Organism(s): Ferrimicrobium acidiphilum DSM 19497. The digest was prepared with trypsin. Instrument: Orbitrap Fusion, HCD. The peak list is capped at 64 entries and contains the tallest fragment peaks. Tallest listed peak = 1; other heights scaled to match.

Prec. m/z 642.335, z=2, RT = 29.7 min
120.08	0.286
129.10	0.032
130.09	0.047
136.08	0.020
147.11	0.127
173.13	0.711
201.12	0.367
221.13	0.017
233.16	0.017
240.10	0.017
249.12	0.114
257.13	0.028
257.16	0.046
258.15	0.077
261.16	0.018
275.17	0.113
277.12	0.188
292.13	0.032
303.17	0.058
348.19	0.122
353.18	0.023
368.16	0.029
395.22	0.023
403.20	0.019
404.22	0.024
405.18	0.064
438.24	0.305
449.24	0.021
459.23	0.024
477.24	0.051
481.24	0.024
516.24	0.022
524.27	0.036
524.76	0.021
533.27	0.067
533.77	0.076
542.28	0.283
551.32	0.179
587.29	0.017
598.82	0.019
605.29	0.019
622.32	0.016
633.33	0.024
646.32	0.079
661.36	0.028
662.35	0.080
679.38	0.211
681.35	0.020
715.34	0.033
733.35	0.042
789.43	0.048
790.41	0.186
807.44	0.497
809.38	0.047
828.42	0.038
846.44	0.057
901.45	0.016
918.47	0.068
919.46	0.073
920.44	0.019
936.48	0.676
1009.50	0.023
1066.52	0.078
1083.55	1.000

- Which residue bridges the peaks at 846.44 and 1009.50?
  The step is 163.06; tyrosine (Y) has residue mass 163.06 and matches it.

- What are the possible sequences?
  SLFEQQLYQK (secure)

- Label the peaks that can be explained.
  120.08,imm F
129.10,y1-18
130.09,y1-17
136.08,imm Y
147.11,y1
173.13,a2
201.12,b2
233.16,internal LF-28
249.12,internal FE-28
257.13,internal QQ
257.16,y2-18
258.15,y2-17
261.16,internal LF
275.17,y2
277.12,internal FE
292.13,internal YQ
348.19,b3
404.22,y6(2+)
405.18,internal FEQ
438.24,y3
449.24,a4
459.23,b4-18
477.24,b4
533.77,y8-17(2+)
542.28,y8(2+)
551.32,y4
587.29,b5-18
598.82,y9(2+)
605.29,b5
633.33,precursor-18(2+)
662.35,y5-17
679.38,y5
715.34,b6-18
733.35,b6
790.41,y6-17
807.44,y6
828.42,b7-18
846.44,b7
918.47,y7-18
919.46,y7-17
936.48,y7
1009.50,b8
1066.52,y8-17
1083.55,y8

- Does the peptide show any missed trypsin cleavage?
  Count: 0.